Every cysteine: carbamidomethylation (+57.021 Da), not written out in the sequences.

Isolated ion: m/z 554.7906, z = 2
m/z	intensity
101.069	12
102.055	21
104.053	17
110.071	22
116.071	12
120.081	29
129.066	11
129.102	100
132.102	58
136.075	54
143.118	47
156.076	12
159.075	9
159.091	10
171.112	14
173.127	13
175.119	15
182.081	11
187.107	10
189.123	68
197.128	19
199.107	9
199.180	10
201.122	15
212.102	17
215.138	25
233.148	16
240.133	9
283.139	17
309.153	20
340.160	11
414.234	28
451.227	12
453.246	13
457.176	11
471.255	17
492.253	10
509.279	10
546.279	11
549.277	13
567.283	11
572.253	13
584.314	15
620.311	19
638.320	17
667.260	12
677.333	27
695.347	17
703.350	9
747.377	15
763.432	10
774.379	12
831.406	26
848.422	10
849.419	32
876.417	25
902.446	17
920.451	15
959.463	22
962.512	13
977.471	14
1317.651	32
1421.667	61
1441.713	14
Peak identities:
y1	132.102
y2	189.123
y5	414.234
y6	471.255
b2	129.066
b4	283.139
b5	340.160
b6	453.246
b8	567.283
b9	638.320
b10	695.347
b12	849.419
b13	920.451
b14	977.471
y2-H2O	171.112
b7-H2O	492.253
b8-H2O	549.277
b9-H2O	620.311
b10-H2O	677.333
b12-H2O	831.406
b13-H2O	902.446
b14-H2O	959.463
p-NH3²⁺	546.279
int GPG	212.102
Peptide call: AGPGGLGGAGPGAGL
Estimated confidence: firm, 99%
Calculated monoisotopic mass: 1107.5673 Da
Intensity explained: 39%
Bond coverage: 10 of 14
Observed mass: 1107.567 Da
Residues whose order the peaks leave open: A1-G2, P3-G4, P11-G12

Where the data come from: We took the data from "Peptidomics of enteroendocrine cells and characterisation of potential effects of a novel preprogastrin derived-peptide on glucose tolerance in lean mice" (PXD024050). The sample was obtained from Mus musculus. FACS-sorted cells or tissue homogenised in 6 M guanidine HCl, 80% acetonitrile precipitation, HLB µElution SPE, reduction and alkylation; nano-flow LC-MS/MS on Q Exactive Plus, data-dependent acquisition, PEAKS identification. The peptides were not produced by a protease digestion step.